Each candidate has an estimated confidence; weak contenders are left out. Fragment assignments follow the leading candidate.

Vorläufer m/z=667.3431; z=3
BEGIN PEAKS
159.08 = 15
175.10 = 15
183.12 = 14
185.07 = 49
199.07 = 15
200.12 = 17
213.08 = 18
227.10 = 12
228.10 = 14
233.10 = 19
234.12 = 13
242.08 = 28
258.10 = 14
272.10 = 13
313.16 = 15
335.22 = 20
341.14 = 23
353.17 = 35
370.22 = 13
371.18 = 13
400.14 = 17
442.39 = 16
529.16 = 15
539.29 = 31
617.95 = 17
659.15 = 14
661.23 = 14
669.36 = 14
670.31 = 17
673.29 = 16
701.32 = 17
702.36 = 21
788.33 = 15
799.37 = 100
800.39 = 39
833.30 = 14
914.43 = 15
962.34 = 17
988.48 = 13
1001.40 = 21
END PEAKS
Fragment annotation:
185.07  y1
213.08  b2
313.16  a3
335.22  y3-H2O
341.14  b3
353.17  y3
400.14  y7++
539.29  y5
702.36  y6
799.37  y7
800.39  y7 isotope
914.43  y8
1001.40  y9
Ranked matches: {"LVQAAQM[Oxidation]LQSDPYSVPAR[Label:13C(6)15N(4)]": 0.99}
PTMs: oxidation on M7 and a heavy SILAC label on R18 | Elemental formula: C80[13C]6H140N20[15N]4O28S | Theoretical neutral mass: 1999.0072 Da | Precursor error: +0.1 ppm | Matched intensity: 49% | Bond coverage: 9 of 17 | Protein match: Vinculin (VCL, P18206) | Residues whose order the peaks leave open: L1-V2, A4-Q9, S14-V15, P16-A17

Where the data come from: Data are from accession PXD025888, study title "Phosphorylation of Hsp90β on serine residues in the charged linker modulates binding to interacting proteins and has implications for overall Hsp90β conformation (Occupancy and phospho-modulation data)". Species: Homo sapiens. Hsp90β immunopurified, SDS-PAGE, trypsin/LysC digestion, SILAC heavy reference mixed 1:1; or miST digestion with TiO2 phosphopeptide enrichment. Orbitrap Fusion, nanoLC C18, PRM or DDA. Data were collected on Orbitrap Fusion. The fragment scans are low resolution (about ±0.5 m/z).